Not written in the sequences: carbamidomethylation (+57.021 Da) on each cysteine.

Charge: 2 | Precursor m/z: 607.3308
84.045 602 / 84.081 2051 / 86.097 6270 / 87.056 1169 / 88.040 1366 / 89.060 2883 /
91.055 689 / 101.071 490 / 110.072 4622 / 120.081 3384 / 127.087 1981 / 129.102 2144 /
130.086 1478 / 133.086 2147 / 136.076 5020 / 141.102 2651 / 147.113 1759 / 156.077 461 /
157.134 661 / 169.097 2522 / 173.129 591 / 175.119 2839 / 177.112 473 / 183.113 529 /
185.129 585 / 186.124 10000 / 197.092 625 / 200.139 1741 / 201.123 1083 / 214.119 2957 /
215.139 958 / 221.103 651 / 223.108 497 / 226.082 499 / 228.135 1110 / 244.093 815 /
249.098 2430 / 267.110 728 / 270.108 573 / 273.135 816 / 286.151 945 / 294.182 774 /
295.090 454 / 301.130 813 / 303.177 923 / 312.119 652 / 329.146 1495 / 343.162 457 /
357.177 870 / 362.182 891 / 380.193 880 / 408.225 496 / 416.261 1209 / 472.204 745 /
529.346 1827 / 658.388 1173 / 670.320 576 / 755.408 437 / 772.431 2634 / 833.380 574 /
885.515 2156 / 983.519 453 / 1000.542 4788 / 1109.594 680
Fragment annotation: Imm-E-18 84.045; Imm-L/I 86.097; a(1) 87.056; Imm-D 88.040; Imm-Q 101.071; y(1) 175.119; a(2) 186.124; b(2)-17 197.092; int. LN-28 200.139; b(2) 214.119; int. NE-18 226.082; int. LN 228.135; int. NE 244.093; y(2)-17 286.151; y(2) 303.177; b(3)-17 312.119; b(3) 329.146; int. DLN 343.162; int. LNE 357.177; y(3) 416.261; int. DLNE 472.204; y(4) 529.346; y(5) 658.388; y(6)-17 755.408; y(6) 772.431; y(7) 885.515; y(8)-17 983.519; y(8) 1000.542
Potential peptides:
- NVDLNELLQR: 99%
Precursor mass error: +0.7 ppm | Explained intensity: 50% | Source protein: Iron-sulfur cluster repair protein ScdA (scdA, Q99WW4) | Position in protein: 46-55 | Measured neutral mass: 1212.647 Da | Residues the ladder does not order: N1-V2

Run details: The material is from Staphylococcus aureus. Experimental condition: strain: SA191REV (sequence type 239); material: cells; medium: LB. Proteins were digested with trypsin. The experiment used Q Exactive HF as its mass spectrometer.